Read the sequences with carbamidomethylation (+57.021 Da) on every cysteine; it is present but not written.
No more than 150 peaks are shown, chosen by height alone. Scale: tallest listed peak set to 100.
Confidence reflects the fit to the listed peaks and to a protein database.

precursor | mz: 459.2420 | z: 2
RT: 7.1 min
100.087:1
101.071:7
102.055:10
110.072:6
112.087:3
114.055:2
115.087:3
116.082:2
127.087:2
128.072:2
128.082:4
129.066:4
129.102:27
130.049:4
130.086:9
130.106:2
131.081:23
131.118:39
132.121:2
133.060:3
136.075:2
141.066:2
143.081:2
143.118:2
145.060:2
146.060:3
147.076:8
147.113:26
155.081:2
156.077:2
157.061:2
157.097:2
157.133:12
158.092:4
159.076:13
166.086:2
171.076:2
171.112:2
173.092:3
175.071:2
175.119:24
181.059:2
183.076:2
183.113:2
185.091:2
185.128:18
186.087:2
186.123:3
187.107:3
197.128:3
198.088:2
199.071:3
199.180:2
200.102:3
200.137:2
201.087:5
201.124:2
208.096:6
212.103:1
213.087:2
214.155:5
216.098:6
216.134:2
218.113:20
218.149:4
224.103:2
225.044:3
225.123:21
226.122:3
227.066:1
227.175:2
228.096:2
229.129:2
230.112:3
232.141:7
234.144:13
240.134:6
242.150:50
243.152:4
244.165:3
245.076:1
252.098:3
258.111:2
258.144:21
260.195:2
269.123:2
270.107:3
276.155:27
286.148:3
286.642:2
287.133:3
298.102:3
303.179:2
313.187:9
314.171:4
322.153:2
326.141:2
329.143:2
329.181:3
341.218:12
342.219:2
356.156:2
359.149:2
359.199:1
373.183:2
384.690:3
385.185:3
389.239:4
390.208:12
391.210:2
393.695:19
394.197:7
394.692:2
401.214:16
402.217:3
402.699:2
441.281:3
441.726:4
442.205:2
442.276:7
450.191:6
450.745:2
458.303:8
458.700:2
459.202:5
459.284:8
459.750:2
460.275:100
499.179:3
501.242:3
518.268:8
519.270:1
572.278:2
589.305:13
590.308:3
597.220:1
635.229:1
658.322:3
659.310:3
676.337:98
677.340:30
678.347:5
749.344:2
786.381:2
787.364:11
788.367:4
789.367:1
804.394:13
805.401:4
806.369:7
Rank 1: IQSAQSQR (0.99)
Modifications: none
Chemical formula: C36H64N14O14
Bond coverage: 7 of 7
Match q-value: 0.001
Protein match: Thyroid hormone receptor-associated protein 3 (THRAP3, Q9Y2W1)
Residues: 614-621
Cleavage: one end was not made by the enzyme
Order not fixed by the main ion series: none
Annotated peaks:
- y6, 676.337
- b2, 242.150
- y6 13C, 677.340
- y1, 175.119
- b2-NH3, 225.123
- y7-H2O++, 393.695
- y5, 589.305
- y7, 804.394
- y3, 390.208
- y7-NH3, 787.364
- y4, 518.268
- y7-H2O++ 13C, 394.197
- imm(Q), 101.071
- a2, 214.155
- y6 13C2, 678.347
- y7-NH3 13C, 788.367
- y7 13C, 805.401
- b2 13C, 243.152
- y1-NH3, 158.092
- y5 13C, 590.308
- y2-NH3, 286.148
- y4-NH3, 501.242
- imm(R-NH3), 112.087
- b3, 329.181
- y6-H2O, 658.322
- y6-NH3, 659.310
- internal QSA, 287.133
- y7++, 402.699
- y7-H2O, 786.381
- internal QSA-H2O, 269.123
- y5-NH3++, 286.642
- y3-NH3, 373.183
- y2, 303.179
- y5-NH3, 572.278
- y3 13C, 391.210
- y4 13C, 519.270
- y7-NH3 13C2, 789.367

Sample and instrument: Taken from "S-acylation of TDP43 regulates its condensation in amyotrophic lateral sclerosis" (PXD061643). Derived from Homo sapiens. Conditions of this sample: strain: SH-SY5Y; material: cells; genotype: TurboID-TDP43 wild type; extract: streptavidin pull-down. The digest was prepared with trypsin. Note that the data were acquired on Q Exactive with HCD fragmentation.